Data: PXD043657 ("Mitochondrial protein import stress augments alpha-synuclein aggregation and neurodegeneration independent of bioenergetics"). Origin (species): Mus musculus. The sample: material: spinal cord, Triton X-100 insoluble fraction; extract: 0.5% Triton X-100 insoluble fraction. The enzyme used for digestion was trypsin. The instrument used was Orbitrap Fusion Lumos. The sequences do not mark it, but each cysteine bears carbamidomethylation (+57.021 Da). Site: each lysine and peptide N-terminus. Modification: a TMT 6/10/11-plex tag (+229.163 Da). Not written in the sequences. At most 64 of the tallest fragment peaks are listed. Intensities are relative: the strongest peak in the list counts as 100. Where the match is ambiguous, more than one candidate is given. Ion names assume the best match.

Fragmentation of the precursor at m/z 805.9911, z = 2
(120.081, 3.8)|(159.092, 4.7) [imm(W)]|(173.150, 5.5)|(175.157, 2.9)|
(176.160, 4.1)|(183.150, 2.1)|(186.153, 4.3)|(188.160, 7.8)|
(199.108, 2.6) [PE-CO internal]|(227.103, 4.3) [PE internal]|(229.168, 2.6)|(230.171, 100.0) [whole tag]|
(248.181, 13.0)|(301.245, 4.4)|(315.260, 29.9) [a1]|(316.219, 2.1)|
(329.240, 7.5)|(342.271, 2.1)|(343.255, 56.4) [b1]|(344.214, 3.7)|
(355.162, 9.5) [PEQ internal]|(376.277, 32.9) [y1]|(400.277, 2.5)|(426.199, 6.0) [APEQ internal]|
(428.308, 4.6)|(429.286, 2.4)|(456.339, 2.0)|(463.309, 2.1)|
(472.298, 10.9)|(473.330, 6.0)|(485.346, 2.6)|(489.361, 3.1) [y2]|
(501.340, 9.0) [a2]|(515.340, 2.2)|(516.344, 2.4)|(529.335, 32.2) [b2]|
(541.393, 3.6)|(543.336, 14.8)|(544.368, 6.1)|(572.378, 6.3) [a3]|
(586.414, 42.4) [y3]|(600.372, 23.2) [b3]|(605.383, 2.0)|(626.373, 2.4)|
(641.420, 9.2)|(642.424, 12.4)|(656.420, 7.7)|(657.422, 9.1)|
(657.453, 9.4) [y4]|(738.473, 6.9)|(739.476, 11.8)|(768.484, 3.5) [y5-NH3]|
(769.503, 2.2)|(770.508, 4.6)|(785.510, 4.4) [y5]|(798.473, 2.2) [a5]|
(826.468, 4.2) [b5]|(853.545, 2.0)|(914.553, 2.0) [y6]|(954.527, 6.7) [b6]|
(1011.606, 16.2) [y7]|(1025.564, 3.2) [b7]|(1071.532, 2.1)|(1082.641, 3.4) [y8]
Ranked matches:
1. LWAPEQAPLK	confident
Elemental formula: C71[13C]8H125N15[15N]2O18
Mass error: +4.9 ppm
Share of listed intensity explained: 68%
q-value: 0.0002
Taxon: Mus musculus
Observed mass: 1609.968 Da
Peptide ends: one end was not made by the enzyme
Order not fixed by the main ion series: none